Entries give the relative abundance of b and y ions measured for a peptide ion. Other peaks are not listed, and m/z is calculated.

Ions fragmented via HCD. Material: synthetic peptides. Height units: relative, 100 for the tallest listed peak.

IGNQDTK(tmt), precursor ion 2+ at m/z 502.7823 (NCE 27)
171.1128   8 [b2], 285.1557   20 [b3], 360.7081   16 [y4++], 376.2757   46 [y1],
413.2143   18 [b4], 417.7296   36 [y5++], 446.2403   24 [y6++], 477.3234   69 [y2],
528.2413   17 [b5], 592.3503   100 [y3], 629.2889   3 [b6], 720.4089   28 [y4],
834.4518   5 [y5], 891.4733   20 [y6]

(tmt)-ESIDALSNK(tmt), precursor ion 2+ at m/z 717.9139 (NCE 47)
359.2128   67 [b1], 376.2757   29 [y1], 446.2448   59 [b2], 490.3187   15 [y2],
559.3289   14 [b3], 577.3507   25 [y3], 674.3558   100 [b4], 690.4348   7 [y4],
745.3929   28 [b5], 761.4719   11 [y5], 858.4770   8 [b6], 876.4988   4 [y6],
945.5090   2 [b7], 1059.5520   1 [b8], 1076.6149   2 [y8]

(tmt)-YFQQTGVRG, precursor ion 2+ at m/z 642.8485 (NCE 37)
232.1404   12 [y2], 388.2303   14 [y4], 393.2336   49 [b1], 489.2780   14 [y5],
540.3019   43 [b2], 605.3325   19 [b8++], 617.3365   16 [y6], 668.3605   78 [b3],
745.3951   35 [y7], 796.4191   48 [b4], 892.4636   100 [y8], 897.4668   30 [b5],
954.4882   67 [b6], 1053.5566   24 [b7]

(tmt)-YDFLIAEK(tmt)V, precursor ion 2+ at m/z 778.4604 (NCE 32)
393.2336   31 [b1], 475.3441   42 [y2], 508.2605   100 [b2], 604.3867   26 [y3],
655.3289   36 [b3], 675.4238   59 [y4], 719.9210   61 [b8++], 768.4130   56 [b4],
788.5079   43 [y5], 881.4970   39 [b5], 901.5920   18 [y6], 952.5341   17 [b6],
1048.6604   39 [y7], 1081.5768   20 [b7], 1163.6874   19 [y8]

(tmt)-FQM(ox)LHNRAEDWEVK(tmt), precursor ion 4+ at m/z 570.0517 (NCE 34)
238.1757   7 [y2++], 376.2757   100 [y1], 377.2386   1 [b1], 391.5447   1 [b7+++],
451.7414   2 [b5++], 458.2379   3 [b9+++], 475.3441   78 [y2], 496.5803   66 [b10+++],
504.9301   3 [y10+++], 505.2972   7 [b2], 553.2900   2 [y7++], 558.6067   17 [b11+++],
586.8134   2 [b7++], 601.6209   21 [b12+++], 604.3867   22 [y3], 622.3320   2 [b8++],
631.3406   2 [y8++], 634.6437   1 [b13+++], 652.3326   5 [b3], 686.8533   3 [b9++],
688.3620   9 [y9++], 744.3668   27 [b10++], 756.8915   9 [y10++], 765.4167   2 [b4],
790.4661   6 [y4], 813.4335   2 [y11++], 837.4064   14 [b11++], 901.9277   9 [b12++]

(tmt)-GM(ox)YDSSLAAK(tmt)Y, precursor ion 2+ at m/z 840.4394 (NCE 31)
287.1917   15 [b1], 434.2271   8 [b2], 539.3391   38 [y2], 597.2904   4 [b3],
610.3762   42 [y3], 681.4133   38 [y4], 712.3173   30 [b4], 749.9024   42 [b10++],
881.5294   27 [y6], 886.3814   8 [b6], 968.5614   100 [y7], 999.4655   11 [b7],
1070.5026   13 [b8], 1083.5884   22 [y8], 1141.5397   12 [b9], 1246.6517   23 [y9]

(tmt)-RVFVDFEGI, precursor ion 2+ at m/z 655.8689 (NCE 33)
132.1019   5 [y1], 189.1234   11 [y2], 318.1660   2 [y3], 366.2419   3 [b4++],
386.2713   3 [b1], 423.7554   100 [b5++], 465.2344   1 [y4], 497.2896   11 [b6++],
561.8109   53 [b7++], 590.3217   28 [b8++], 632.4081   1 [b3], 731.4766   2 [b4],
846.5035   11 [b5], 993.5719   4 [b6], 1122.6145   7 [b7], 1179.6360   4 [b8]